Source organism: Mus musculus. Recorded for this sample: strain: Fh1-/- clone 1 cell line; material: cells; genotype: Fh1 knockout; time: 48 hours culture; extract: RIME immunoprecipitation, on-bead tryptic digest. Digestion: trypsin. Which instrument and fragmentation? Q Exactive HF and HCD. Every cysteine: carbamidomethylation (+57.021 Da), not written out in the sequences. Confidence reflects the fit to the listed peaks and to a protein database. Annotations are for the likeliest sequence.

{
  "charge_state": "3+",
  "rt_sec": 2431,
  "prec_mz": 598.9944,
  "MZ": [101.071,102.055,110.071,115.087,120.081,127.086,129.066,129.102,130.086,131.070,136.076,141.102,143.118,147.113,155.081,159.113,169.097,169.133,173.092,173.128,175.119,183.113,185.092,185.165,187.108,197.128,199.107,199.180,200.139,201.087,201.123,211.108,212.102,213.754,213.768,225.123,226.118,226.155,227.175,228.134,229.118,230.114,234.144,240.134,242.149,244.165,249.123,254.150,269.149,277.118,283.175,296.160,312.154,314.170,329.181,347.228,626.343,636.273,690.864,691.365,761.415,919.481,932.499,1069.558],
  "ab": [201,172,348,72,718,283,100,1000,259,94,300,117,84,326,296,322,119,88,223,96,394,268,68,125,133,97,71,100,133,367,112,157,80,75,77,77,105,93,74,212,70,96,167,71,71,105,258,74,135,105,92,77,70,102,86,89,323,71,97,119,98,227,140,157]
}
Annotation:
147.113: y1 +K
234.144: y2 +S
347.228: y3 +I
932.499: y8
1069.558: y9 +H
228.134: b2 +LN
329.181: b3 +T
129.102: y1-H2O
130.086: y1-NH3
211.108: b2-NH3
312.154: b3-NH3
200.139: a2
101.071: imm Q
102.055: imm E
110.071: imm H
Peptide: LNTQVAVHSEQIQISK
Est. probability: 0.90
Molecular formula: C77H131N23O26 | Error: -1.2 ppm | Intensity explained: 32% | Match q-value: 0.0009 | Source protein: Keratin, type I cytoskeletal 19 (Krt19, P19001) | Observed mass: 1793.961 Da | Specificity: one end was not made by the enzyme